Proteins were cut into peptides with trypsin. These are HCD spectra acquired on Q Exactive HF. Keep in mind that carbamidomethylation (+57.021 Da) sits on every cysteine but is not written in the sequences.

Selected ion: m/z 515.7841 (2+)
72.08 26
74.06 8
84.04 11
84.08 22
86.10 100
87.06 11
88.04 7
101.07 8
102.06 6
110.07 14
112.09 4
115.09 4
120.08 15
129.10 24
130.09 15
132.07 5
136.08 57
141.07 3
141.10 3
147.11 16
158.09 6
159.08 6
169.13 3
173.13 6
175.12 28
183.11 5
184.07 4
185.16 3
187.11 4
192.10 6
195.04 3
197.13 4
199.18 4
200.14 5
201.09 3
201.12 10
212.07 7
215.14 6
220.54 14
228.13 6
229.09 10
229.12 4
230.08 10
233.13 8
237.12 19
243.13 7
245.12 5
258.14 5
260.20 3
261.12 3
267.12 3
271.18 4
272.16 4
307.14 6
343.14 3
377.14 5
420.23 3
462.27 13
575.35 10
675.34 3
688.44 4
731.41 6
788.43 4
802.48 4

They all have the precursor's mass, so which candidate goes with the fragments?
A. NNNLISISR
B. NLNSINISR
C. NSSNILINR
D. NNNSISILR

Choice A, NNNLISISR.

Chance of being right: 99%
Peak labels: 175.12 [y1], 462.27 [y4], 575.35 [y5], 688.44 [y6], 802.48 [y7], 229.09 [b2], 343.14 [b3], 158.09 [y1-NH3], 245.12 [y2-NH3], 212.07 [b2-NH3], 87.06 [a1], 86.10 [L/I immonium], 112.09 [R-NH3 immonium]